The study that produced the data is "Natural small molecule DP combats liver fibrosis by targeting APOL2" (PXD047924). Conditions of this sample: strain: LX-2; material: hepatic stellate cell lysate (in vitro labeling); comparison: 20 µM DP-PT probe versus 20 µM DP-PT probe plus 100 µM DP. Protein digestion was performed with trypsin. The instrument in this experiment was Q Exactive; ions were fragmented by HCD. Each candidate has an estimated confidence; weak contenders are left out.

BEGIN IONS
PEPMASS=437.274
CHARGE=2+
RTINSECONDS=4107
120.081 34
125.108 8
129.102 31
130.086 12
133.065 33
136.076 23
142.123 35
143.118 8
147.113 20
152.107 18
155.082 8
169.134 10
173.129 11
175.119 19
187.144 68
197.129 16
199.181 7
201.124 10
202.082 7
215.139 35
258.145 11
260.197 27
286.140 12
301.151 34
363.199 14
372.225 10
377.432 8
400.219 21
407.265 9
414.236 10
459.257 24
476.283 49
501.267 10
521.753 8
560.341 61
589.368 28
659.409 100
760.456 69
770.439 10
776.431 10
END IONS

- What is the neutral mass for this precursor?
  872.533 Da, calculated as (m/z − 1.00728) × 2.

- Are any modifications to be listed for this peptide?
  No modification to report.

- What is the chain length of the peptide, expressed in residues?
  It contains 8 residues.

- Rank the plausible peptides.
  {"LTVSNVLK": "near certain"}

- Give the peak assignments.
  y1-H2O = 129.102, y1-NH3 = 130.086, y1 = 147.113, TV-CO internal = 173.129, a2 = 187.144, b2-H2O = 197.129, TV internal = 201.124, SN internal = 202.082, b2 = 215.139, y2 = 260.197, VSN internal = 301.151, VSNV internal = 400.219, SNVL internal = 414.236, y5 = 560.341, y6 = 659.409, y7 = 760.456